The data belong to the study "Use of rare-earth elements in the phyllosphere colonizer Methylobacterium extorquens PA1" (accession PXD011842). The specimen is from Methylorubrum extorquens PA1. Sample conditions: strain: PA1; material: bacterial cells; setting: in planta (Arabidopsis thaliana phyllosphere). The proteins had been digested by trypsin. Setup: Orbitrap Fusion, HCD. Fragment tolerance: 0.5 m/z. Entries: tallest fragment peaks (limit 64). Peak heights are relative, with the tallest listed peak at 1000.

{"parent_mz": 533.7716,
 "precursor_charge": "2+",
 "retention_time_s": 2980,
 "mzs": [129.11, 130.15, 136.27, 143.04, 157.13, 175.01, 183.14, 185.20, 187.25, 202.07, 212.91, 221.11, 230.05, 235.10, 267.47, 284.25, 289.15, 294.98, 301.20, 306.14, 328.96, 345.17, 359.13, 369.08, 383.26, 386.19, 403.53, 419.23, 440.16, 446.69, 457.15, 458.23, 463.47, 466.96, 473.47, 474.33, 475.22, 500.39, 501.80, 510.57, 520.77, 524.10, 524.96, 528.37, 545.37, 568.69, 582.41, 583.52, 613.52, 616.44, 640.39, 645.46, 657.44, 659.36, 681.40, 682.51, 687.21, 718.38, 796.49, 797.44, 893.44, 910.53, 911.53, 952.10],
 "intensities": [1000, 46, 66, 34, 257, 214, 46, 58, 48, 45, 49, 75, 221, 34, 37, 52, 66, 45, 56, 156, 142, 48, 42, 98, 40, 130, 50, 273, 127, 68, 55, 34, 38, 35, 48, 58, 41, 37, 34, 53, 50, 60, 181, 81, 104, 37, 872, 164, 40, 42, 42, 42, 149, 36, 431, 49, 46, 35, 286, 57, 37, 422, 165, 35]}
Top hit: GVNDVYLMR, probability 99%
Formula: C46H75N13O14S
Theoretical neutral mass: 1065.5277 Da
Precursor error: +0.9 ppm
Order not fixed by the main ion series: G1-V2
Annotated peaks: 129.11 [a2], 582.41 [y4], 681.40 [y5], 910.53 [y7], 796.49 [y6], 419.23 [y3], 157.13 [b2], 175.01 [y1], 524.96 [p-H2O^2], 911.53 [y7 M+1], 583.52 [y4 M+1], 306.14 [y2], 386.19 [b4], 369.08 [b4-NH3], 289.15 [y2-NH3], 797.44 [y6 M+1], 682.51 [y5 M+1], 893.44 [y7-NH3]